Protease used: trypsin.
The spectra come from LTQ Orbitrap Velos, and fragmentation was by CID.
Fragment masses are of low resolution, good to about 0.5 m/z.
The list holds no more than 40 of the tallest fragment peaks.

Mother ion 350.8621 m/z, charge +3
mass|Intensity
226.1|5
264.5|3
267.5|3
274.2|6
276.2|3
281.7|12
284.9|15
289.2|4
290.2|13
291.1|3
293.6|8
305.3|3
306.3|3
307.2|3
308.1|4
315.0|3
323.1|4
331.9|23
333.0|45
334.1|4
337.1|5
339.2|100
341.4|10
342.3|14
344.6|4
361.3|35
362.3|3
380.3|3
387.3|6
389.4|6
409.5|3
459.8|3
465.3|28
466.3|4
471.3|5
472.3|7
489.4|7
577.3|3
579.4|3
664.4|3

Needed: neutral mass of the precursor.
1049.564 Da, i.e. (m/z − 1.00728) × 3.

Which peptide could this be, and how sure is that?
VHDLPQSVR
Match confidence: 0.95

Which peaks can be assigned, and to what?
274.2,y2+
361.3,y3+
489.4,y4+
465.3,b4+
281.7,b5++
284.9,y5-H2O++
341.4,y6-H2O++
362.3,y3+ 13C
466.3,b4+ 13C

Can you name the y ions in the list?
y2, y3 and y4.

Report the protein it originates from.
DUF7119 domain-containing protein (JK351_17270, A0A8T5CFI5), residues 112 to 120 (not unique: other genes encoding it, 1).

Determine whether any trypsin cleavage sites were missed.
No site was missed.